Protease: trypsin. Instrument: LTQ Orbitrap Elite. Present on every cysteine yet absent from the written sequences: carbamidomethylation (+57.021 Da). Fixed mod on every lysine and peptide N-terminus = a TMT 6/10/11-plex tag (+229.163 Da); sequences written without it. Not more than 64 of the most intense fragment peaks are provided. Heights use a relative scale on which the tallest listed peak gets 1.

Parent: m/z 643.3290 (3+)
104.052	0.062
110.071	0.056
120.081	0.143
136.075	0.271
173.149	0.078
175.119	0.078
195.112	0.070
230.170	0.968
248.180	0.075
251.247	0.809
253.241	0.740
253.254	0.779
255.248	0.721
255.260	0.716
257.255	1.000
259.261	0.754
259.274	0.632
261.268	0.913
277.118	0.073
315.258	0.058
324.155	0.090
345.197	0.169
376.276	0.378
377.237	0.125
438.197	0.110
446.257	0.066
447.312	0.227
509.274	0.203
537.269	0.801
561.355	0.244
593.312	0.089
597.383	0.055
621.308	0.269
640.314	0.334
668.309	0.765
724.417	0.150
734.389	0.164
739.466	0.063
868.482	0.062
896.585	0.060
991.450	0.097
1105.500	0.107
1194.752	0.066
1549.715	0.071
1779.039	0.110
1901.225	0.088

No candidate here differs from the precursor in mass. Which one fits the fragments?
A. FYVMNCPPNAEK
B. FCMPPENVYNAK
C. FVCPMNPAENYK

Candidate B, FCMPPENVYNAK. Ion types: b and y; matched: 2 for A, 9 for B and 2 for C.

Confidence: very likely
Peak assignments: Imm-M = 104.052, Imm-F = 120.081, Imm-Y = 136.075, cleaved tag = 230.170, PPE internal = 324.155, y1+ = 376.276, b1+ = 377.237, PPEN internal = 438.197, y2+ = 447.312, a2+ = 509.274, b2+ = 537.269, y3+ = 561.355, a3+ = 640.314, b3+ = 668.309, y4+ = 724.417, b6+ = 991.450, b7+ = 1105.500